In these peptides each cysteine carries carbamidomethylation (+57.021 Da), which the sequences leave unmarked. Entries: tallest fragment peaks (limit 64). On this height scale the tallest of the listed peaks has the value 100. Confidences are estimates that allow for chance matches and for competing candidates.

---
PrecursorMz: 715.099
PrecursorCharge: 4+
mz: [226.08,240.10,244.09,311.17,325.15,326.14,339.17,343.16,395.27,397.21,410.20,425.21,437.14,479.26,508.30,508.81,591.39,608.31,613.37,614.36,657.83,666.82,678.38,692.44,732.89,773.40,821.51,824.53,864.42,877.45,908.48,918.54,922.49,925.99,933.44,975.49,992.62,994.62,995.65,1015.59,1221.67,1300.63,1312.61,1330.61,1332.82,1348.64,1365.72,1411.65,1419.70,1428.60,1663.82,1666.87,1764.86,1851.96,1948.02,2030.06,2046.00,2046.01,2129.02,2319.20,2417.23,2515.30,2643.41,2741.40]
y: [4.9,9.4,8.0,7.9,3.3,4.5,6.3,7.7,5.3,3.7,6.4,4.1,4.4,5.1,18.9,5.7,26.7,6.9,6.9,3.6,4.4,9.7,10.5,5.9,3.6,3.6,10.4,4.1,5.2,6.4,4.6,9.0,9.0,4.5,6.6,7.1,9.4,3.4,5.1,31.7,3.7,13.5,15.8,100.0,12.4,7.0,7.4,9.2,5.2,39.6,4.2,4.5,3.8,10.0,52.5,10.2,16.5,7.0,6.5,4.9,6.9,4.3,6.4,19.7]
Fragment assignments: y3 +LTR[Label:13C(6)] (395.27); y5 +PV (591.39); y6 +T (692.44); y8 +PE (918.54); y9 +P (1015.59); y9^2 (508.30); y15 (1663.82); y16 +T (1764.86); y19 +PPS (2046.00); b2 +QD (244.09); b3 +V (343.16); y11-H3PO4 (1221.67); y13-H3PO4 (1365.72); y14-H3PO4^2 (732.89); y16-H3PO4 (1666.87); y17-H3PO4^2 (877.45); y18-H3PO4^2 (925.99); y19-H3PO4 (1948.02); y20-H3PO4 (2129.02); y23-H3PO4 (2417.23); b2-H2O (226.08); b3-H2O (325.15); b3-NH3 (326.14); b4-NH3 (425.21); b6-H2O (613.37); b25-NH3^2 (1330.61)
Candidate peptides: {"QDVVGK[Label:2H(4)]T[Phospho]PPSTTVGSHS[Phospho]PPETPVLTR[Label:13C(6)]": "80%", "QDVVGK[Label:2H(4)]T[Phospho]PPSTTVGS[Phospho]HSPPETPVLTR[Label:13C(6)]": "10%"}
Protein: MYND-type zinc finger-containing chromatin reader ZMYND8 (ZMYND8, Q9ULU4)
Location: 740-765
Species: Homo sapiens
Observed mass: 2856.367 Da

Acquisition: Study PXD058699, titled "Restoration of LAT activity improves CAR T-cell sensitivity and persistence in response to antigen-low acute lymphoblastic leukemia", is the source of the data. The sample was sourced from Homo sapiens. SDS/TCEP lysis, SP3 digestion with Lys-C/trypsin, TiO2 then Fe-NTA phosphopeptide enrichment, high-pH C18 fractionation into 12 concatenated fractions; SILAC (light/medium/heavy) analysed on Q Exactive HF-X. Enzyme used for proteolysis: trypsin. Instrument for these spectra: Q Exactive HF-X. Fragment peaks have been charge-reduced to 1+ wherever their charge could be determined.